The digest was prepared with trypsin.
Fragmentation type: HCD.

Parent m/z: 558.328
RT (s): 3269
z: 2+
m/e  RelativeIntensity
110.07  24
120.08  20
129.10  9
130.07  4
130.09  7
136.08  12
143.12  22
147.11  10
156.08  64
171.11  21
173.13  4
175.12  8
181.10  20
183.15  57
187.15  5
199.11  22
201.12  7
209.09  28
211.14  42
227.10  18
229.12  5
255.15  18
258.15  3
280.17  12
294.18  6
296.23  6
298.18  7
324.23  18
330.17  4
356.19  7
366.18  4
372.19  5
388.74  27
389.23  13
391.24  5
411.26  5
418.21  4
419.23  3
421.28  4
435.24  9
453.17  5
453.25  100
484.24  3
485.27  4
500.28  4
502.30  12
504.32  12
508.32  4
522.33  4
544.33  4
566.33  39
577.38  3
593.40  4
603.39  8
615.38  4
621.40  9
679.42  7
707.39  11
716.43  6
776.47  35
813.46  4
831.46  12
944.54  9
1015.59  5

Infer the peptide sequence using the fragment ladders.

Precursor at m/z 558.328 and 2+, hence neutral mass 1114.641 Da.

y-ion ladder, read starting at the C-terminus, from H2O plus a proton (19.018):
y1 156.08: +137.06 = H
y2 255.15: +99.07 = V
y3 356.19: +101.04 = T
y4 453.25: +97.06 = P
y5 566.33: +113.08 = L/I
y6 679.42: +113.09 = L/I
y7 776.47: +97.05 = P
Step from the final y ion to the whole peptide (MH+): 339.18 = a stretch of undetermined residues

The steps fix [gap 339.18]PLLPTVH, where a mass stands for residues that they leave open. I and L are not distinguished.

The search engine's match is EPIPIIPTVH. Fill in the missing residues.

339.18 Da is EPI, whose residues add up to 339.179.
Peptide mass: 1114.639 Da (calculated).

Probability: 99%
Fragment matches: 156.08 is y1; 255.15 is y2; 356.19 is y3; 453.25 is y4; 566.33 is y5; 679.42 is y6; 776.47 is y7; 388.74 is y7^2; 227.10 is b2; 435.24 is y4-18; 209.09 is b2-18; 419.23 is b4-18; 199.11 is a2; 173.13 is internal TV-28; 183.15 is internal PI-28; 201.12 is internal TV; 211.14 is internal PI; 280.17 is internal PTV-18; 298.18 is internal PTV; 324.23 is internal IPI; 411.26 is internal IPTV; 421.28 is internal PIPI; 621.40 is internal PIIPTV; 110.07 is imm(H)